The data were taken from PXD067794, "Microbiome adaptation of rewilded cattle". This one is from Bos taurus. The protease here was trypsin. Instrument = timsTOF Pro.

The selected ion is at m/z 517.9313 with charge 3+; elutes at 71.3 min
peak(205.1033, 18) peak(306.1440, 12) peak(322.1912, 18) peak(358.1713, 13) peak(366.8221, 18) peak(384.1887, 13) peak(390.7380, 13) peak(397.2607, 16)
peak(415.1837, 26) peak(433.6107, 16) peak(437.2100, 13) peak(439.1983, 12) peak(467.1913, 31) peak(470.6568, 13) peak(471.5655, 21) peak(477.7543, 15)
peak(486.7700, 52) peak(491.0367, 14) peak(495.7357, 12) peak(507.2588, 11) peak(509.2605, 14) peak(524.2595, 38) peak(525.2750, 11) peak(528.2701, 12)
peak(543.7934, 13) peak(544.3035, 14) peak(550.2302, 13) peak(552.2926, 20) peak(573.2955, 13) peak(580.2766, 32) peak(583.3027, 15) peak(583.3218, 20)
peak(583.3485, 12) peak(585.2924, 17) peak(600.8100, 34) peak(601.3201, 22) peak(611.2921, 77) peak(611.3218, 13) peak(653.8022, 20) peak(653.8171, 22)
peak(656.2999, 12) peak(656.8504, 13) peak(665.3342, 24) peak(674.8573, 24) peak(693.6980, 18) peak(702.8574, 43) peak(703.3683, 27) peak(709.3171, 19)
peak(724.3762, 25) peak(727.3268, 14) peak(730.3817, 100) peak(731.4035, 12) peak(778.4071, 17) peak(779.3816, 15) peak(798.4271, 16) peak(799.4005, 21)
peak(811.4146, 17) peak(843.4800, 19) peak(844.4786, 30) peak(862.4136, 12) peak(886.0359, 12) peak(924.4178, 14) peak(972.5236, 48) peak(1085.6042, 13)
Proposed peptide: FGFDIELFQ[Deamidated]HAVK, fairly high
Formula: C75H106N16O20
Error: -3.1 ppm
Intensity explained: 36%
Bond coverage: 8 of 12
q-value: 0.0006
Precursor neutral mass: 1550.772 Da
Order not fixed by the main ion series: G2-F3, Q9-A11, V12-K13
Assignments:
mz,ion
439.20,a4
467.19,b4
477.75,y8-H2O²⁺
486.77,y8²⁺
580.28,b5
583.32,y5
600.81,y10²⁺
653.80,b11²⁺
665.33,y11-H2O²⁺
702.86,y12²⁺
709.32,b6
730.38,y6
843.48,y7
972.52,y8
1085.60,y9